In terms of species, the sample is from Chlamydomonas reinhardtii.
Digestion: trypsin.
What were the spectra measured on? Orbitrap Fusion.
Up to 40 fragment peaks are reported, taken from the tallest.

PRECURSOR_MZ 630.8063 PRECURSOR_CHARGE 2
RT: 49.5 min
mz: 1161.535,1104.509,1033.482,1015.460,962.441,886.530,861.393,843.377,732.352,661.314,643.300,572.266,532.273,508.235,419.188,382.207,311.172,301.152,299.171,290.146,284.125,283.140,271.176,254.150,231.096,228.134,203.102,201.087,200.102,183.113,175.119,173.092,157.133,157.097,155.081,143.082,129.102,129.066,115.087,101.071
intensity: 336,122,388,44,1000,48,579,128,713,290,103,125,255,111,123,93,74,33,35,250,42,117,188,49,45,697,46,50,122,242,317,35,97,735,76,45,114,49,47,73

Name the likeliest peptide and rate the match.
VGAATEAELEDR
Confidence: near certain

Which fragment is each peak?
175.119 y1 | 290.146 y2 | 419.188 y3 | 532.273 y4 | 661.314 y5 | 732.352 y6 | 861.393 y7 | 962.441 y8 | 1033.482 y9 | 1104.509 y10 | 1161.535 y11 | 157.097 b2 | 228.134 b3 | 299.171 b4 | 643.300 y5-H2O | 843.377 y7-H2O | 1015.460 y9-H2O | 508.235 y9-H2O 2+ | 572.266 y11-H2O 2+ | 382.207 b5-H2O | 129.102 a2 | 271.176 a4 | 101.071 int(GA-CO) | 115.087 int(AA-CO) | 129.066 int(GA) | 143.082 int(AA) | 155.081 int(AT-H2O) | 173.092 int(AT) | 200.102 int(GAA) | 201.087 int(EA) | 203.102 int(TE-CO) | 231.096 int(TE) | 301.152 int(GAAT)

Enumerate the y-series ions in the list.
y1, y2, y3, y4, y5, y6, y7, y8, y9, y10 and y11.

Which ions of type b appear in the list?
b2, b3 and b4.

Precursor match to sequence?
The calculated m/z is 630.8070, so the error is -1.0 ppm.